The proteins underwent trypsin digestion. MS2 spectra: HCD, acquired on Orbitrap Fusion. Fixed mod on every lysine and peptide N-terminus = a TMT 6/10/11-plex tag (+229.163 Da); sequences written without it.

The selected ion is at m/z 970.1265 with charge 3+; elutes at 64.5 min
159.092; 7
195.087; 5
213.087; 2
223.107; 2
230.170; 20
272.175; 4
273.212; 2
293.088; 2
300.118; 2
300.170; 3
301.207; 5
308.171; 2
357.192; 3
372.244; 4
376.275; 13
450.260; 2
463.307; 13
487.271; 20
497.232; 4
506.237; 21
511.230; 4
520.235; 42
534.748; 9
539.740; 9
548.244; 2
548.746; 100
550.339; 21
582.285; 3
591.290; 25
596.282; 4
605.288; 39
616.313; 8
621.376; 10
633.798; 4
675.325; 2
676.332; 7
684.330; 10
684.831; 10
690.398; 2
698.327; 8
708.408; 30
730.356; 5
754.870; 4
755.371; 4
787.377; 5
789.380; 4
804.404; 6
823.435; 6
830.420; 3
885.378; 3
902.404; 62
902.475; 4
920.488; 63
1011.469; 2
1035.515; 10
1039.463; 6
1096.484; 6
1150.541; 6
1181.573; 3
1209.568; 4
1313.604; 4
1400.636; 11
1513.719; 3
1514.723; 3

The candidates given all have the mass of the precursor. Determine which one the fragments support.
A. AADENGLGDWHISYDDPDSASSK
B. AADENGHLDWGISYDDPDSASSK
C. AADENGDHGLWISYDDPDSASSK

Choice C, AADENGDHGLWISYDDPDSASSK. Looking at matched b and y ions, we get 20 for A, 20 for B and 27 for C.

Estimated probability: 0.99
Assigned peaks: 159.092 -> imm(W), 195.087 -> int. HG, 213.087 -> int. DP, 230.170 -> intact tag, 272.175 -> int. LW-CO, 273.212 -> a1, 300.118 -> int. PDS, 300.170 -> int. LW, 301.207 -> b1, 308.171 -> int. HGL, 357.192 -> int. GLW, 372.244 -> b2, 376.275 -> y1, 463.307 -> y2, 487.271 -> b3, 511.230 -> b8-H2O++, 520.235 -> b8++, 539.740 -> b9-H2O++, 548.746 -> b9++, 550.339 -> y3, 596.282 -> b10-H2O++, 605.288 -> b10++, 616.313 -> b4, 621.376 -> y4, 690.398 -> y5-H2O, 698.327 -> b11++, 708.408 -> y5, 730.356 -> b5, 754.870 -> b12++, 755.371 -> b12++ isotope, 787.377 -> b6, 789.380 -> b13-H2O++, 823.435 -> y6, 885.378 -> b7-NH3, 902.404 -> b7, 902.475 -> y7-H2O, 920.488 -> y7, 1011.469 -> a8, 1035.515 -> y8, 1039.463 -> b8, 1096.484 -> b9, 1150.541 -> y9, 1181.573 -> a10, 1209.568 -> b10, 1313.604 -> y10, 1400.636 -> y11, 1513.719 -> y12, 1514.723 -> y12 isotope